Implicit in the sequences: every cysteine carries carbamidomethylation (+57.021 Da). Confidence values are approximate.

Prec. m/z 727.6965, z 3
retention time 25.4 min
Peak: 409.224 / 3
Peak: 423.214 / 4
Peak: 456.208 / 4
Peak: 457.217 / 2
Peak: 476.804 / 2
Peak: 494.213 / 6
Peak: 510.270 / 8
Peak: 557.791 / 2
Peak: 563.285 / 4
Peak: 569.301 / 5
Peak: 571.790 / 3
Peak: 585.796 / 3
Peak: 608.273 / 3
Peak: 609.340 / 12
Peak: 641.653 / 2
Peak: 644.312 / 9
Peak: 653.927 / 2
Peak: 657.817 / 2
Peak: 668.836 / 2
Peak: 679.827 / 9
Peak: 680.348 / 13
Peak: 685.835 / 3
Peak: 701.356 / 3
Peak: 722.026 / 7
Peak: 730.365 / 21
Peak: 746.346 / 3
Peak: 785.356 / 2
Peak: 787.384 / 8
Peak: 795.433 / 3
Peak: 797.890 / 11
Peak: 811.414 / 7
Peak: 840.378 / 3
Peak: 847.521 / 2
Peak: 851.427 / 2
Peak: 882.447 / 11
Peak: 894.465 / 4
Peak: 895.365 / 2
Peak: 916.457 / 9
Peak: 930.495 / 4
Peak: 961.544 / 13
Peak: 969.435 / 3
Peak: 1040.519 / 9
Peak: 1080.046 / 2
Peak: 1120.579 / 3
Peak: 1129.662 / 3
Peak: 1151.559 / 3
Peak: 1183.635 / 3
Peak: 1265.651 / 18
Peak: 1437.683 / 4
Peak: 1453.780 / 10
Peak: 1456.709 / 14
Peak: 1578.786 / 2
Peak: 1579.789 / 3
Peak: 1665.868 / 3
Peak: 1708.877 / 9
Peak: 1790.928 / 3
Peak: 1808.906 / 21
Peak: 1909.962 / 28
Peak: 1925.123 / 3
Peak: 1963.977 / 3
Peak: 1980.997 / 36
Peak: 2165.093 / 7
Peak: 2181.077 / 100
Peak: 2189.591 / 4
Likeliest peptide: unknown
Observed mass: 2180.068 Da

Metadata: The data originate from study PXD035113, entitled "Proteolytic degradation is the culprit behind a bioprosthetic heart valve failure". The specimen is from Homo sapiens. Proteolytic enzyme: trypsin. Instrument used: maXis.